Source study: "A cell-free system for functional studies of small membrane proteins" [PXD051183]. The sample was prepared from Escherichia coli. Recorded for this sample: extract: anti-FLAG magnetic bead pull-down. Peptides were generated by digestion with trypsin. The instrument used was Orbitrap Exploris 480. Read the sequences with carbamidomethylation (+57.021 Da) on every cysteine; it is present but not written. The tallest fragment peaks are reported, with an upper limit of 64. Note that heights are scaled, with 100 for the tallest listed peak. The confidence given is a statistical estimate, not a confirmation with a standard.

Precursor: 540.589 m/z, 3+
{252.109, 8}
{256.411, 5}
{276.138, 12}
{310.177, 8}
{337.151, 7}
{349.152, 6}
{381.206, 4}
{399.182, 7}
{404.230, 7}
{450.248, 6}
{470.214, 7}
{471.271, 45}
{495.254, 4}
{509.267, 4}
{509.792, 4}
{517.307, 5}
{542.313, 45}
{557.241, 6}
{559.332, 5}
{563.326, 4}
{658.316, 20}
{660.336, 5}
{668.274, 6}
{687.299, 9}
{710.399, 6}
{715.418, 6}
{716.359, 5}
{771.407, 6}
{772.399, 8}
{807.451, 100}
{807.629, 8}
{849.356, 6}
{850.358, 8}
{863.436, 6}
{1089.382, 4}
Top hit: NHFASEYIYNAYK - 99%
Mods: none
Chemical formula: C76H102N18O22
Bonds covered: 9 of 12
Source protein: Bifunctional aldehyde-alcohol dehydrogenase AdhE (adhE, P0A9Q8)
Location: 69-81
Order taken from the database: N1-H2, E6-Y7, Y12-K13
Assigned peaks: 252.109: b2; 310.177: y2; 349.152: internal YNA; 381.206: y3; 399.182: b3; 470.214: b4; 495.254: y4; 557.241: b5; 658.316: y5; 668.274: b6-H2O; 771.407: y6; 849.356: b7